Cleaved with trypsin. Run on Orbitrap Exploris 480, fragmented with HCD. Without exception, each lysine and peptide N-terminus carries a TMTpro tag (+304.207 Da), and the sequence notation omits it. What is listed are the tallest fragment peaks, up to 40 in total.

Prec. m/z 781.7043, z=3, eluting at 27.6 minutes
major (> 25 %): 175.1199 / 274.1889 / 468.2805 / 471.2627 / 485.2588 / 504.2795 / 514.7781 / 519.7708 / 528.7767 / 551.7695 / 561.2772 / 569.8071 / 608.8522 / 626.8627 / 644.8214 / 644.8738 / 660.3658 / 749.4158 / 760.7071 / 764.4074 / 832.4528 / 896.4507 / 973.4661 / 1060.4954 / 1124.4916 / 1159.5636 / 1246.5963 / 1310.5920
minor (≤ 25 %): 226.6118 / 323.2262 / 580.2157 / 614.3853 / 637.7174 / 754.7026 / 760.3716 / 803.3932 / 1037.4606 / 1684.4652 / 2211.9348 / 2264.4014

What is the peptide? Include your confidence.
AQSSAM[Oxidation]HSVSSM[Oxidation]SPDTEVR (very strong, 99%)

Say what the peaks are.
175.1199 → y1
274.1889 → y2
504.2795 → y4
803.3932 → y7
1037.4606 → y9
1124.4916 → y10
1310.5920 → y12
749.4158 → b5
896.4507 → b6
973.4661 → y9-CH4SO
1060.4954 → y10-CH4SO
1159.5636 → y11-CH4SO
1246.5963 → y12-CH4SO
660.3658 → b4-H2O
832.4528 → b6-CH4SO
551.7695 → b8-H2O^2+
644.8214 → b10-H2O^2+
760.3716 → parent-CH4SO^3+
760.7071 → parent-CH4SO^3+ isotope

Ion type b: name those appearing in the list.
b5 and b6.

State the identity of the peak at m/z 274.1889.
That peak, m/z 274.1889, is y2: the last 2 residues (VR), charge 1+.

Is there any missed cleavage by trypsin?
There are none.